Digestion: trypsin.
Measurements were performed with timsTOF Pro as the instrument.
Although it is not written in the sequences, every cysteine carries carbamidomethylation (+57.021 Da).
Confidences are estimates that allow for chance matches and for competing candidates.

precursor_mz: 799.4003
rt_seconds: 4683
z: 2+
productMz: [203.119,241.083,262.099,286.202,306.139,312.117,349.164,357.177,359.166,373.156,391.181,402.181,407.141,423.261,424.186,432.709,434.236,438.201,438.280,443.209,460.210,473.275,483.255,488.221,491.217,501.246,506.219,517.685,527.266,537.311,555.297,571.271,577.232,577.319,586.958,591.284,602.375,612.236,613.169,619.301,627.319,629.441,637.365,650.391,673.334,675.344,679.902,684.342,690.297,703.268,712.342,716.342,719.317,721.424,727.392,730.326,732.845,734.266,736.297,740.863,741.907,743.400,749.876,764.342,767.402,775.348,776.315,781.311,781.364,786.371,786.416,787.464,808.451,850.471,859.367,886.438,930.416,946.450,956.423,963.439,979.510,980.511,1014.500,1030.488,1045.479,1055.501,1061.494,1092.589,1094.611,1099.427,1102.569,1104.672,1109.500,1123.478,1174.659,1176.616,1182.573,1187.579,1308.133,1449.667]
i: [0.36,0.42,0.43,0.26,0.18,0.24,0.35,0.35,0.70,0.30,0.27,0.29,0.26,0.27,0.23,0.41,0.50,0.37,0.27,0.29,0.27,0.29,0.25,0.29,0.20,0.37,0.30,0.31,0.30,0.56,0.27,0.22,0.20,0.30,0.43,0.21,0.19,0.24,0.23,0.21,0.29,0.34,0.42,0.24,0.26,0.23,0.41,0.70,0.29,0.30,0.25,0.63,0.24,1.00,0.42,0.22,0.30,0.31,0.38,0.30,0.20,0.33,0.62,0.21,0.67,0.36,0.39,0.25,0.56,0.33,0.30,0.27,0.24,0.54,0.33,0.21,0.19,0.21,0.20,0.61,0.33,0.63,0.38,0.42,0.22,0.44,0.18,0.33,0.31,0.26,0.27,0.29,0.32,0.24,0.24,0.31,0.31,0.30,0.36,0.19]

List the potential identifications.
1. VMQM[Oxidation]LEEAINYLK, high, 95%

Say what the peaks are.
203.119 -> a2, 407.141 -> internal MQM[Oxidation], 423.261 -> y3, 506.219 -> b4, 537.311 -> y4, 555.297 -> b5-CH4SO, 619.301 -> b5, 650.391 -> y5, 675.344 -> y11-H2O++, 684.342 -> y11++, 721.424 -> y6, 730.326 -> b6-H2O, 740.863 -> y12-H2O++, 749.876 -> y12++, 767.402 -> p-CH4SO++, 850.471 -> y7, 859.367 -> b7-H2O, 930.416 -> b8-H2O, 979.510 -> y8, 1061.494 -> b9, 1092.589 -> y9